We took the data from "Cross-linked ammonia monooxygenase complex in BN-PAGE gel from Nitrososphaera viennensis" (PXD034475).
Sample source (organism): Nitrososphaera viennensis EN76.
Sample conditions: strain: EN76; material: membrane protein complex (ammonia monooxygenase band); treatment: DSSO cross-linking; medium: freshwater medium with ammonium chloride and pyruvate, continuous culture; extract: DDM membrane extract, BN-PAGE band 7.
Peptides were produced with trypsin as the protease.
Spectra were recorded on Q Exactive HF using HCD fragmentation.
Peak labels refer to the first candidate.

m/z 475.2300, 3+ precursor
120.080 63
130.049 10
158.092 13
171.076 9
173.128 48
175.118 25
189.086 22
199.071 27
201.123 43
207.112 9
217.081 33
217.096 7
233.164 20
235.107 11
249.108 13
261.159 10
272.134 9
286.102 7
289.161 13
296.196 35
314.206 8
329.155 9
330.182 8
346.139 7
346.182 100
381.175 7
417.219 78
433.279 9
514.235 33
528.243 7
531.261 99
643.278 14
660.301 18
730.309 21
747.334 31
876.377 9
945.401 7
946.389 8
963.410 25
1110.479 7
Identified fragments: 346.182 [y3] | 531.261 [y5] | 417.219 [y4] | 120.080 [imm(F)] | 173.128 [a2] | 201.123 [b2] | 296.196 [b3-H2O] | 217.081 [int SE] | 514.235 [y5-NH3] | 747.334 [y7] | 199.071 [int SE-H2O] | 175.118 [y1] | 963.410 [y9] | 189.086 [int SE-CO] | 730.309 [y7-NH3] | 233.164 [int LF-CO] | 660.301 [y6] | 643.278 [y6-NH3] | 158.092 [y1-NH3] | 289.161 [y2] | 235.107 [int FS] | 261.159 [int LF] | 876.377 [y8] | 207.112 [int FS-CO] | 272.134 [y2-NH3] | 329.155 [y3-NH3] | 946.389 [y9-NH3] | 314.206 [b3] | 217.096 [int FS-H2O] | 945.401 [y9-H2O] | 1110.479 [y10]
Match: LSLFSESENAGNR, confident
Mods: none
Formula: C59H94N18O23
Monoisotopic mass: 1422.6739 Da
Precursor error: -4.0 ppm
Matched intensity: 92%
Backbone bonds with an ion: 11 of 12
Taxon: Nitrososphaera viennensis
Observed mass: 1422.668 Da
Cleavage: one end was not made by the enzyme